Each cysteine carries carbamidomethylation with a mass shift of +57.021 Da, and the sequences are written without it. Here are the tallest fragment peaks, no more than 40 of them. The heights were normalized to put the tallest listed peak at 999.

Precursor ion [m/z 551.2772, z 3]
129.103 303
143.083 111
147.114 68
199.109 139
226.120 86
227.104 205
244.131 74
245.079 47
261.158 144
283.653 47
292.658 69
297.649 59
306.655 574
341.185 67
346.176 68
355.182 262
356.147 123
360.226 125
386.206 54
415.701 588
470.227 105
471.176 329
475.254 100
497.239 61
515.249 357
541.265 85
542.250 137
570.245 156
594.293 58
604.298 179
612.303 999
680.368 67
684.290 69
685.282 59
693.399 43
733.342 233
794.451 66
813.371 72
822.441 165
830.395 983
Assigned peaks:
- 129.10: y1-H2O
- 143.08: b2
- 147.11: y1
- 199.11: EP-CO internal
- 227.10: EP internal
- 244.13: y2-NH3
- 245.08: DE internal
- 261.16: y2
- 297.65: b6-H2O^2+
- 306.66: b6^2+
- 346.18: b7-H2O^2+
- 355.18: b7^2+
- 356.15: PEE internal
- 360.23: y3
- 386.21: b4
- 415.70: y7^2+
- 470.23: KDEP internal
- 471.18: PEED internal
- 475.25: y4
- 497.24: b5-H2O
- 515.25: b5
- 570.25: PEEDV internal
- 594.29: b6-H2O
- 604.30: y5
- 612.30: b6
- 684.29: PEEDVN internal
- 733.34: y6
- 794.45: a8
- 813.37: y7-NH3
- 822.44: b8
- 830.40: y7
Best hit: AAKDEPPLPEEDVNK
How sure: 0.99
Mods: none
Molecular formula: C71H114N18O27
Precursor mass error: -0.2 ppm
Matched intensity: 91%
Protein match: Eukaryotic translation initiation factor 3 subunit H (LOC113501042, A0A7E5WAY5)
Position in protein: 269-283
Order not shown by the fragments: K3-D4

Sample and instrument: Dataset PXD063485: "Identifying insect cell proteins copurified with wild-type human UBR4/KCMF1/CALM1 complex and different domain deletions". The sample originates from Trichoplusia ni. The sample: strain: High Five cells; material: purified recombinant human UBR4/KCMF1/CALM1 complex with copurified insect proteins; extract: HisTrap affinity and size-exclusion purification. Enzyme used for proteolysis: trypsin. The measurements used Orbitrap Exploris 480 as the mass spectrometer and HCD for fragmentation.